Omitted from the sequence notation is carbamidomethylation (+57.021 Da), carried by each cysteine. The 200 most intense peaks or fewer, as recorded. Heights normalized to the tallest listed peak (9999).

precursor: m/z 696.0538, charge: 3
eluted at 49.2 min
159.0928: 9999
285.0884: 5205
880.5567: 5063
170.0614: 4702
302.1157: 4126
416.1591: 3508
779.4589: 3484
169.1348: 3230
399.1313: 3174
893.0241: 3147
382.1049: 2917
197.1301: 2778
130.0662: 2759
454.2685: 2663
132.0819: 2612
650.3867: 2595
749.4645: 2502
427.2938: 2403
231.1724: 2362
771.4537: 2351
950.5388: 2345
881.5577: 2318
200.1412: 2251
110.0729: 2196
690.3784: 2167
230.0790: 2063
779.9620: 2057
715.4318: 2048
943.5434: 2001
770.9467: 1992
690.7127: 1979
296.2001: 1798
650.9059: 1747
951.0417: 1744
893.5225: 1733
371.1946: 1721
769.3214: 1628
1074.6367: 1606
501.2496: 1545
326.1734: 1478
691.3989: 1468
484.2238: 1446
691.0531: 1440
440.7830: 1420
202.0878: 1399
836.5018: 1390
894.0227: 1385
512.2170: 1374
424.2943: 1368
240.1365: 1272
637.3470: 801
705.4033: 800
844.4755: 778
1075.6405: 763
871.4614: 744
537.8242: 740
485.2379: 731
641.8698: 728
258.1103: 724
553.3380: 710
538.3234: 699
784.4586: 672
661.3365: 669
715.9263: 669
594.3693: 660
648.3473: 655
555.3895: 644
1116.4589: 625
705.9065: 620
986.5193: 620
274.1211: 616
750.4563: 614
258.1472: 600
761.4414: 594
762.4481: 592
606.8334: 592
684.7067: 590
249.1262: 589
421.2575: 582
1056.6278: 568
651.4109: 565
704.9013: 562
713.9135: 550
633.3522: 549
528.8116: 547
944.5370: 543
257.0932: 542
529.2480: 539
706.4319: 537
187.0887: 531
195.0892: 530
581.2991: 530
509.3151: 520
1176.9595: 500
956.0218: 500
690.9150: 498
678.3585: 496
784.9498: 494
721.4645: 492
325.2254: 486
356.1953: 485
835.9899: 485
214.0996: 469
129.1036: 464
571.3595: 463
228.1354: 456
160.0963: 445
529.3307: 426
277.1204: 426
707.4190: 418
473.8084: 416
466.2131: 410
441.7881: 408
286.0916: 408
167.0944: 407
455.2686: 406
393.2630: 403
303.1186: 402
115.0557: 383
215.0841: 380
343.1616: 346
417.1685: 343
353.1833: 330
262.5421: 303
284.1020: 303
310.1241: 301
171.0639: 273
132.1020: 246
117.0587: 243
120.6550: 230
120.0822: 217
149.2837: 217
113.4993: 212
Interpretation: WDNIQELLGHPVEKPVVL
Confidence: almost certain
Modified residues: none; Mass error: +6.6 ppm; Share of listed intensity explained: 65%; Backbone bonds with an ion: 14 of 17; From protein: Phagosome assembly factor 1 (PHAF1, Q9BSU1); Protein positions: 351-368; Neutral mass: 2085.140 Da; Order not shown by the fragments: P11-E13, P15-V16
Fragment ions: 110.0729 imm H; 132.1020 y1; 159.0928 imm W; 160.0963 imm W 13C; 167.0944 int GH-CO; 169.1348 int PV-CO; 195.0892 int GH; 197.1301 int PV; 200.1412 int NI-CO; 228.1354 int NI; 230.0790 int DN; 231.1724 y2; 240.1365 int EK-H2O; 258.1103 int QE; 258.1472 int EK; 274.1211 a2; 284.1020 b2-H2O; 296.2001 int PVV; 302.1157 b2; 303.1186 b2 13C; 325.2254 int KPV; 326.1734 int PVE; 343.1616 int DNI; 353.1833 int IQE-H2O; 356.1953 int NIQ; 371.1946 int IQE; 399.1313 b3-NH3; 416.1591 b3; 421.2575 int LLGH; 424.2943 int KPVV; 427.2938 y4; 440.7830 y8²⁺; 454.2685 int PVEK; 455.2686 int PVEK 13C; 485.2379 int NIQE; 501.2496 a4; 509.3151 y9²⁺; 512.2170 b4-NH3; 528.8116 y10-H2O²⁺; 529.2480 b4; 537.8242 y10²⁺; 538.3234 y10²⁺ 13C; 555.3895 y5; 594.3693 y11²⁺; 650.9059 y12²⁺; 651.4109 y12²⁺ 13C; 690.3784 p-NH3³⁺; 690.7127 p-NH3³⁺ 13C; 691.0531 p-NH3³⁺ 13C2; 706.4319 y13-H2O²⁺; 715.4318 y13²⁺; 769.3214 b6-NH3; 770.9467 y14-NH3²⁺; 771.4537 y14-NH3²⁺ 13C; 779.4589 y14²⁺; 779.9620 y14²⁺ 13C; 835.9899 y15²⁺; 880.5567 y8; 881.5577 y8 13C; 893.0241 y16²⁺; 893.5225 y16²⁺ 13C; 894.0227 y16²⁺ 13C2; 950.5388 y17²⁺; 951.0417 y17²⁺ 13C; 1056.6278 y10-H2O; 1074.6367 y10; 1075.6405 y10 13C

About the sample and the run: Taxon: Homo sapiens. Fragmentation | HCD.